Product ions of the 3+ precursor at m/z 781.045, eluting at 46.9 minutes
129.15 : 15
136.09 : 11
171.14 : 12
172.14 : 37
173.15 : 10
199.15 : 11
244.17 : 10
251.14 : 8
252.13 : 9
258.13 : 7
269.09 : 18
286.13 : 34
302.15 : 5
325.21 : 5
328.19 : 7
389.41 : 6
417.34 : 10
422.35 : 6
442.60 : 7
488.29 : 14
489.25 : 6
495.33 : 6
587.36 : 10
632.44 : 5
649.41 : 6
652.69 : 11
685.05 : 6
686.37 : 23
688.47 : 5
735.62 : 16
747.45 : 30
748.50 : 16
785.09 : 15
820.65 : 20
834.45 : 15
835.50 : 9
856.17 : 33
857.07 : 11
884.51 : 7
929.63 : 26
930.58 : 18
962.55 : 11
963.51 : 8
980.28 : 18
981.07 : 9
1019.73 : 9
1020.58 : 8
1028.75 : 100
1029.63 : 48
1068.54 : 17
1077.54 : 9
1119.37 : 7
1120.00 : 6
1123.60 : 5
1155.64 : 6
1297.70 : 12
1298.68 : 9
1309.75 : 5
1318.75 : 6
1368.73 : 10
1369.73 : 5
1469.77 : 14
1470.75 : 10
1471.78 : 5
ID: NGNPTFAAVTAGYDKSPGGNGFAK (99%)
Molecular formula: C103H153N29O34; Calculated monoisotopic mass: 2340.1135 Da; Backbone bonds with an ion: 14 of 23; Residues whose order the peaks leave open: N1-G2, P4-T5, G12-Y13, P17-N20, G21-K24
Assigned peaks:
129.15 : 15 [y(1)-H2O]
136.09 : 11 [Y immonium]
171.14 : 12 [none]
172.14 : 37 [b(2)]
173.15 : 10 [none]
199.15 : 11 [none]
244.17 : 10 [none]
251.14 : 8 [none]
252.13 : 9 [none]
258.13 : 7 [a(3)]
269.09 : 18 [b(3)-NH3 or y(5)++]
286.13 : 34 [b(3)]
302.15 : 5 [none]
325.21 : 5 [none]
328.19 : 7 [none]
389.41 : 6 [none]
417.34 : 10 [none]
422.35 : 6 [y(4)]
442.60 : 7 [none]
488.29 : 14 [none]
489.25 : 6 [none]
495.33 : 6 [none]
587.36 : 10 [none]
632.44 : 5 [y(7)-H2O]
649.41 : 6 [y(13)++]
652.69 : 11 [none]
685.05 : 6 [y(14)++]
686.37 : 23 [y(21)+++]
688.47 : 5 [none]
735.62 : 16 [y(15)++]
747.45 : 30 [y(8)]
748.50 : 16 [y(8) iso1]
785.09 : 15 [y(16)++]
820.65 : 20 [y(17)++]
834.45 : 15 [y(9)]
835.50 : 9 [y(9) iso1]
856.17 : 33 [y(18)++]
857.07 : 11 [none]
884.51 : 7 [none]
929.63 : 26 [y(19)++]
930.58 : 18 [none]
962.55 : 11 [y(10)]
963.51 : 8 [y(10) iso1]
980.28 : 18 [y(20)++ or b(21)-H2O++]
981.07 : 9 [none]
1019.73 : 9 [y(21)-H2O++]
1020.58 : 8 [none]
1028.75 : 100 [y(21)++]
1029.63 : 48 [none]
1068.54 : 17 [none]
1077.54 : 9 [y(11)]
1119.37 : 7 [none]
1120.00 : 6 [none]
1123.60 : 5 [none]
1155.64 : 6 [none]
1297.70 : 12 [y(13)]
1298.68 : 9 [y(13) iso1]
1309.75 : 5 [none]
1318.75 : 6 [none]
1368.73 : 10 [y(14)]
1369.73 : 5 [y(14) iso1]
1469.77 : 14 [y(15)]
1470.75 : 10 [y(15) iso1]
1471.78 : 5 [none]

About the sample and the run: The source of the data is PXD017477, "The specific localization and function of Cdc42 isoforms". The sample comes from Homo sapiens. GFP-Trap pull-down from transfected HEK cell lysates, on-bead trypsin/LysC digestion, C18 StageTip desalting; nanoLC C18 50 cm, 100 min gradient, Orbitrap Fusion with HCD and ion-trap MS/MS; Sequest HT/Proteome Discoverer search results (.msf). The sample: strain: HEK; material: cell lysate; extract: GFP-Trap immunoprecipitation, on-bead trypsin/LysC digest; time: 2 days after transfection. Protease: trypsin. The measurements used Orbitrap Fusion as the mass spectrometer and HCD for fragmentation. Expect fragment mass errors of up to 0.5 m/z.